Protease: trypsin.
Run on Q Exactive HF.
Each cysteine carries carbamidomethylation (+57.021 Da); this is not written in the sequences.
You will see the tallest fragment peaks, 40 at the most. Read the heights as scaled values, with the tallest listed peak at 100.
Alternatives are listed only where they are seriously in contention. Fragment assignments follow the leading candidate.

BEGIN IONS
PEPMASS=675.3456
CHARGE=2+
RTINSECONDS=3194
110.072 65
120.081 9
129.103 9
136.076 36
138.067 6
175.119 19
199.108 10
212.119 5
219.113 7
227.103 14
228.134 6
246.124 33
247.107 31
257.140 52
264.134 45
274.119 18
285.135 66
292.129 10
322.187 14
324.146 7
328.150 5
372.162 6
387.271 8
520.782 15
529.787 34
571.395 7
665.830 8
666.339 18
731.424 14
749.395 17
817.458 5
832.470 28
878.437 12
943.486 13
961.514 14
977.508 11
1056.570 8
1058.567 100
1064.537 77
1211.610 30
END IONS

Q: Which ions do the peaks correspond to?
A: 175.12 -> y1, 387.27 -> y3, 571.40 -> y5, 731.42 -> y6, 832.47 -> y7, 961.51 -> y8, 1058.57 -> y9, 529.79 -> y9++, 292.13 -> b2, 520.78 -> y9-H2O++, 274.12 -> b2-H2O, 264.13 -> a2, 666.34 -> prec-H2O++, 199.11 -> int PE-CO, 227.10 -> int PE, 328.15 -> int PET, 136.08 -> immonium Y

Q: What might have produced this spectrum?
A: QYPETCAILVR
Confidence in the match: 99%
Another precursor seems to contribute: HFSVEGQLEFR (2+, m/z 674.83): 285.14 -> b2, 322.19 -> y2, 749.40 -> y6, 878.44 -> y7, 977.51 -> y8, 1064.54 -> y9, 1211.61 -> y10